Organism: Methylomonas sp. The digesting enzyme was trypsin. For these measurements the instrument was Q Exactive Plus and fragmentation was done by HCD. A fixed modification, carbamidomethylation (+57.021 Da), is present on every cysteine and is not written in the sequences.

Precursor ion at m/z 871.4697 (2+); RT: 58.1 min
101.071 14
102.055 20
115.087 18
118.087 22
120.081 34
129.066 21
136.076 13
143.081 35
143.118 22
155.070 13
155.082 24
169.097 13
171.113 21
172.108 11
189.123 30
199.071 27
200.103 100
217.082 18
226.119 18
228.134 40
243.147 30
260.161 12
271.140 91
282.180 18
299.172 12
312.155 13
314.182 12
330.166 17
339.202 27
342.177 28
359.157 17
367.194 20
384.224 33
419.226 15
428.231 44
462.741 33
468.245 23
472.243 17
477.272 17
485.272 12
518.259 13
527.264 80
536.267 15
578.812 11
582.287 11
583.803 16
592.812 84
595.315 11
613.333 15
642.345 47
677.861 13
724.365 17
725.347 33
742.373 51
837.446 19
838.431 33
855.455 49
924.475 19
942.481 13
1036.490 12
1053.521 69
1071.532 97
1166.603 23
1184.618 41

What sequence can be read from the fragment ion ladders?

The precursor has m/z 871.4697 and charge 2+, which gives a neutral mass of 1740.925 Da.

y series, read from the C-terminus, beginning at water plus a proton (19.018):
y1 118.087: +99.069 = V
y2 189.123: +71.036 = A
y3 260.161: +71.038 = A
Taking the last y ion from MH+ leaves 1481.77 = a gap (residues unknown)

b ladder, read from the N-terminal end, beginning with a proton (1.007):
b2 200.103: +199.096 = perhaps A + Q (order unknown)
b3 271.140: +71.037 = A
b4 384.224: +113.084 = L/I
b5 485.272: +101.048 = T
b6 613.333: +128.061 = Q
b7 742.373: +129.040 = E
b8 855.455: +113.082 = L/I
b9 942.481: +87.026 = S
b10 1071.532: +129.051 = E
b11 1184.618: +113.086 = L/I

Joining the ladders at b 1184.618 and y 260.161: 298.16 = a gap (residues unknown)

That gives [gap 199.096]ALTQELSEL[gap 298.16]AAV; these steps do not settle the rest. L stands for leucine or isoleucine, which have the same mass.

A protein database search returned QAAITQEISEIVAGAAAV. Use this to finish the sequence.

199.096 = QA (calculated 199.096)
298.16 = VAGA (calculated 298.164)
The peptide's calculated mass is 1740.926 Da.

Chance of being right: 99%
Annotated peaks: a1 = 101.071, imm. E = 102.055, internal-AA-CO = 115.087, y1 = 118.087, internal-AG = 129.066, internal-AA = 143.081, y2-H2O = 171.113, a2 = 172.108, y2 = 189.123, internal-SE-H2O = 199.071, b2 = 200.103, internal-SE = 217.082, internal-VAG = 228.134, a3 = 243.147, y3 = 260.161, b3 = 271.140, internal-VAGA = 299.172, internal-EIS-H2O = 312.155, internal-EIS = 330.166, internal-TQE = 359.157, b4-NH3 = 367.194, b4 = 384.224, b5-NH3 = 468.245, internal-ITQE = 472.243, b5 = 485.272, b6-H2O = 595.315, b6 = 613.333, b7-H2O = 724.365, b7-NH3 = 725.347, b7 = 742.373, b8-H2O = 837.446, b8-NH3 = 838.431, b8 = 855.455, b9-H2O = 924.475, b9 = 942.481, b10-H2O = 1053.521, b10 = 1071.532, b11-H2O = 1166.603, b11 = 1184.618